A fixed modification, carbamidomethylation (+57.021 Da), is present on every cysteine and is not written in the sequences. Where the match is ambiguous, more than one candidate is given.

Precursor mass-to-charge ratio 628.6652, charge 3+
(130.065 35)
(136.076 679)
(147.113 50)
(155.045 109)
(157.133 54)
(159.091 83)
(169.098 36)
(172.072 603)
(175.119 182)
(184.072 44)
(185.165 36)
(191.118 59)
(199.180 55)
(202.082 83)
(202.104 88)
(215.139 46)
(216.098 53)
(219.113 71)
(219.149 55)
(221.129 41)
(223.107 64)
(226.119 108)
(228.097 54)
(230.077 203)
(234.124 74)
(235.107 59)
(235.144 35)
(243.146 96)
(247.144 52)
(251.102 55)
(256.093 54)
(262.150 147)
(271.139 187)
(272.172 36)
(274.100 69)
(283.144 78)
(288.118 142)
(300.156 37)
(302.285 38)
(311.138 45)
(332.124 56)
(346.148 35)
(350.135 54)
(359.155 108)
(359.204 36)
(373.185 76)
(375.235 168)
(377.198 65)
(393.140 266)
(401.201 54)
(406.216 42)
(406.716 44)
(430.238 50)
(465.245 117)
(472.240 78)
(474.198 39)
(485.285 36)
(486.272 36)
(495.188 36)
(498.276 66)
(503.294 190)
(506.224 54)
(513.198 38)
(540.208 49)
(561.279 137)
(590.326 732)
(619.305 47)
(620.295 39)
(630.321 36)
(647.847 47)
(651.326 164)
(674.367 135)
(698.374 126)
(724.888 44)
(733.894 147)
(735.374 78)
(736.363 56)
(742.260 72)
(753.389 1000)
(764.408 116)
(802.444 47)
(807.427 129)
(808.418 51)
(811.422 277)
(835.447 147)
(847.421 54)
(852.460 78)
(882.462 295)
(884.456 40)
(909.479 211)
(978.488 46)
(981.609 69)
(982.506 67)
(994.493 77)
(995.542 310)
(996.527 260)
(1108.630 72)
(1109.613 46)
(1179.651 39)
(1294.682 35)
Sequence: GNVFATDAILAHLMASPR
Reliability: very high, 99%
Modified residues: none
Cleavages seen: 16 of 17
Residues whose order the peaks leave open: G1-N2
Fragment assignments: {"b2-NH3": 155.045, "b2": 172.072, "y1": 175.119, "a3": 243.146, "b3": 271.139, "y2": 272.172, "internal ATD": 288.118, "internal DAI": 300.156, "internal ATDA": 359.155, "y3": 359.204, "internal TDAI": 401.201, "y7^2+": 406.216, "y4": 430.238, "y9^2+": 498.276, "y5": 561.279, "y12^2+": 647.847, "y6": 674.367, "y13^2+": 698.374, "y14-H2O^2+": 724.888, "y14^2+": 733.894, "y15^2+": 807.427, "y7": 811.422, "y8": 882.462, "y9": 995.542, "y10": 1108.630, "y11": 1179.651, "y12": 1294.682}
Another precursor seems to contribute: NDYFSDFSGVYSQISR/3 at m/z 628.95, with b2 230.077, y2 262.150, y3 375.235, b3 393.140, y4 503.294, b4 540.208, y5 590.326, y6 753.389, y7 852.460, y8 909.479

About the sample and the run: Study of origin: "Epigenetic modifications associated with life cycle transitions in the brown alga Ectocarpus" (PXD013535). Source species: Ectocarpus siliculosus. Sample conditions: strain: Ec32; material: histones from isolated nuclei; extract: acid-extracted histones, SDS-PAGE gel band, protease digest. For digestion, trypsin was used. Spectra were acquired by HCD fragmentation; the instrument was Q Exactive HF-X.